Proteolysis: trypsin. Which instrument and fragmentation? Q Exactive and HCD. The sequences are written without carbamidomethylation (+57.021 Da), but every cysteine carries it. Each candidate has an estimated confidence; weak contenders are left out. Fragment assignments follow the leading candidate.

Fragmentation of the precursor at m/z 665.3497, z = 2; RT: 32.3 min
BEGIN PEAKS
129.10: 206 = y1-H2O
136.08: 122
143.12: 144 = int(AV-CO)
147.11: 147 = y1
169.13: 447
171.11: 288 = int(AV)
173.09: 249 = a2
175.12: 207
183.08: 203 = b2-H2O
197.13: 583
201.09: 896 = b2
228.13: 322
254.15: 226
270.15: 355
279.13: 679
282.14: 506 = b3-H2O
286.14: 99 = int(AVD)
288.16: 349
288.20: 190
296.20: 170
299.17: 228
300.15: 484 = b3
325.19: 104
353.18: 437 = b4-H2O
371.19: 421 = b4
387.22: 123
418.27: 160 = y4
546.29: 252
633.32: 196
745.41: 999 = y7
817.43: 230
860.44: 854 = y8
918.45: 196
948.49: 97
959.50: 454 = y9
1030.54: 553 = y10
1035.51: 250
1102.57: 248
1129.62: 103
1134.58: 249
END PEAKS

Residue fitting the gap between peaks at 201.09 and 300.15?
Gap 99.06: valine (V), residue mass 99.07.

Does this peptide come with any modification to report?
None.

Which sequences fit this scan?
* EAVAVDPTESALK (99%)
Likely co-fragmented peptide: VQALTAEAEEIR (2+), giving y1 at 175.12, b2 at 228.13, y2 at 288.20, b3 at 299.17, y4 at 546.29, y8 at 918.45, y10 at 1102.57